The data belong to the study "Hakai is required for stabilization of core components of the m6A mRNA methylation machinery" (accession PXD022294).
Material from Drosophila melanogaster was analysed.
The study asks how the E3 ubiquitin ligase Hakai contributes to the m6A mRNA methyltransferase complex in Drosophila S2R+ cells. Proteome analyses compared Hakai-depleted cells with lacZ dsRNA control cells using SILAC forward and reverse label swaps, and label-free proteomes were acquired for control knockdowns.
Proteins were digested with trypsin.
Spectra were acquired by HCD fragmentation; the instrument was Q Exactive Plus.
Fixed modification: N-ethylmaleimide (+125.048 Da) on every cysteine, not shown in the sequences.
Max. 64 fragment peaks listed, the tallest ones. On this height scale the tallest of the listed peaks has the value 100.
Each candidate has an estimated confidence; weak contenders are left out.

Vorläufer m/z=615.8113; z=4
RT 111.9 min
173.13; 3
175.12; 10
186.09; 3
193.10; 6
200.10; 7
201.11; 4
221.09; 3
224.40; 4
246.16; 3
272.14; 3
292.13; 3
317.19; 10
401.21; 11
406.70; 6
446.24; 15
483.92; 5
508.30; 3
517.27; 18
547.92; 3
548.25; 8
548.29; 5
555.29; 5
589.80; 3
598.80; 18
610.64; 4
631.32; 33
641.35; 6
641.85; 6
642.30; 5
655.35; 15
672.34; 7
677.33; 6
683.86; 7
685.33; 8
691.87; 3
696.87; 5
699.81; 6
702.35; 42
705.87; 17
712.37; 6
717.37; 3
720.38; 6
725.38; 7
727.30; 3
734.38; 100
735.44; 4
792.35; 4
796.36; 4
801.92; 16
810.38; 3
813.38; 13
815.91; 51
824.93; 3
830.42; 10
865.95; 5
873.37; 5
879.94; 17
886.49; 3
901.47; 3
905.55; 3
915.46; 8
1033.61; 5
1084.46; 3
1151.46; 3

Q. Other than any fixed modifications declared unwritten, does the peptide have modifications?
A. No, nothing to report.

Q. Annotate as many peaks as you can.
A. b13++ 734.38 | b14++ 815.91 | y7 702.35 | y6 631.32 | y5 517.27 | b10++ 598.80 | b12++ 705.87 | b15++ 879.94 | y4 446.24 | b11++ 655.35 | y8-NH3 813.38 | y3 317.19 | y1 175.12 | y8 830.42 | y7-NH3 685.33 | b16++ 915.46 | b13-H2O++ 725.38 | internal QA 200.10 | b18+++ 672.34 | internal GY-CO 193.10 | y8-H2O++ 406.70 | b9++ 555.29 | b12-H2O++ 696.87 | b16+++ 610.64 | internal GY 221.09 | y2 246.16 | internal AN 186.09 | internal YQ 292.13 | b6 727.30 | b2 272.14 | b10-H2O++ 589.80

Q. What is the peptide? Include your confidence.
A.
1. RDEPNDRIISITGYQANAEAAR [confident, 99%]

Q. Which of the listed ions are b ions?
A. b2, b6, b9, b10, b11, b12, b13, b14, b15, b16 and b18.

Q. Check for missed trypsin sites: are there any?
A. 2, on the C-terminal side of R1 and R7.

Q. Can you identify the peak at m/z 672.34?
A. The annotation at m/z 672.34 is b18+++, which stands for the first 18 residues (RDEPNDRIISITGYQANA), charge 3+.